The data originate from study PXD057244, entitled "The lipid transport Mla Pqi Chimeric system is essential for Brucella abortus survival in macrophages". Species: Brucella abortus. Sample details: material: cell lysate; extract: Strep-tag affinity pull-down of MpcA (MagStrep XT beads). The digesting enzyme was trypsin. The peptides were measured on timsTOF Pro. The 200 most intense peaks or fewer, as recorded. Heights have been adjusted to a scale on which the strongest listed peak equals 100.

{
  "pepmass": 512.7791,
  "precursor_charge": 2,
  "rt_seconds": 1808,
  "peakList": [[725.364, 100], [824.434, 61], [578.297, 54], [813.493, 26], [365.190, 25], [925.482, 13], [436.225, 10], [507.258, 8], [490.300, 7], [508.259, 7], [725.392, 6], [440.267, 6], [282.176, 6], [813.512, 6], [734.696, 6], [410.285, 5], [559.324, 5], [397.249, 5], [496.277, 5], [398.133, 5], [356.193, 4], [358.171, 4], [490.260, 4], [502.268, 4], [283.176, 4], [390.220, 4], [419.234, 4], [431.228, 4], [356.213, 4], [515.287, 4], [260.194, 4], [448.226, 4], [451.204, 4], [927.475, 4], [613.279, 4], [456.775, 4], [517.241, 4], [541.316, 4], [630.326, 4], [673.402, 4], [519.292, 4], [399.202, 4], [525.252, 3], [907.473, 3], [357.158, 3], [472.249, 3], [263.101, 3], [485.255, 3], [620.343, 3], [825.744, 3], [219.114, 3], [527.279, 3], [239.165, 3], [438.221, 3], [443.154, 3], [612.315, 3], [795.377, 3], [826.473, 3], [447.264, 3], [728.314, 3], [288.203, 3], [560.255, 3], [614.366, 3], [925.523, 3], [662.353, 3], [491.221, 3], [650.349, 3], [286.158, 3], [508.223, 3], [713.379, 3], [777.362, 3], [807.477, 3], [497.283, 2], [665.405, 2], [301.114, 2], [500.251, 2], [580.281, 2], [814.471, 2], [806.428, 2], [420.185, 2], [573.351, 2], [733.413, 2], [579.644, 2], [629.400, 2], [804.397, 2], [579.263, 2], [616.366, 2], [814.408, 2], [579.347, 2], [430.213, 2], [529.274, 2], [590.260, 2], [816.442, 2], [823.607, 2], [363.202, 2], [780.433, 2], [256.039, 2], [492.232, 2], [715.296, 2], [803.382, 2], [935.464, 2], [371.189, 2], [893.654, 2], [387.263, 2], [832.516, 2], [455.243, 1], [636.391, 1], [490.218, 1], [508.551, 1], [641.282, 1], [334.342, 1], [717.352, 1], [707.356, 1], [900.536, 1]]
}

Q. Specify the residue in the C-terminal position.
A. Lysine (K)

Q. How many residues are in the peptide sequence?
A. It contains 10 residues.

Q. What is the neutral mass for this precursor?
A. 1023.544 Da, calculated as (m/z − 1.00728) × 2.

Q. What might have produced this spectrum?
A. VTVFAAASMK (99%)

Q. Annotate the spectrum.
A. 725.364 y7; 824.434 y8; 578.297 y6; 365.190 y3; 925.482 y9; 436.225 y4; 507.258 y5; 282.176 b3-H2O; 907.473 y9-H2O; 219.114 int(FA); 447.264 b4; 806.428 y8-H2O; 707.356 y7-H2O

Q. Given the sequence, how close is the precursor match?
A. Using the theoretical m/z of 512.7784, one obtains an error of +1.3 ppm.